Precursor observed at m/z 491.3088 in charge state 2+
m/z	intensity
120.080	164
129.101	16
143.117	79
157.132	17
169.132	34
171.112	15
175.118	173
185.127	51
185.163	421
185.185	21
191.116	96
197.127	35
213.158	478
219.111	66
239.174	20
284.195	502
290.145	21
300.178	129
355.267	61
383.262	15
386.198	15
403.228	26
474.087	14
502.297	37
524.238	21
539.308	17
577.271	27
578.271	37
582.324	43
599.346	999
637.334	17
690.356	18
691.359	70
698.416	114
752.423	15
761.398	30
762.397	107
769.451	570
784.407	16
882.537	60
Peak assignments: 143.117: int AV-CO, 157.132: int LA-CO, 169.132: int VP-CO, 171.112: int AV, 175.118: y1, 185.127: int LA, 185.163: a2, 197.127: int VP, 213.158: b2, 284.195: b3, 290.145: y2, 300.178: y5^2, 355.267: a4, 383.262: b4, 386.198: y3-NH3, 403.228: y3, 502.297: y4, 582.324: y5-NH3, 599.346: y5, 698.416: y6, 752.423: y7-NH3, 769.451: y7, 882.537: y8
Putative peptide: VLAVPVIDR
Chance of being right: 0.99
PTMs: none
Calculated mass: 980.6019 Da
Error: +1.2 ppm
Backbone bonds with an ion: 8 of 8
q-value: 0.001
Specificity: one end was not made by the enzyme
Stretches of unproven order: none

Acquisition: Protease for the digest: trypsin. The instrument in this experiment was Orbitrap Exploris 480; ions were fragmented by HCD.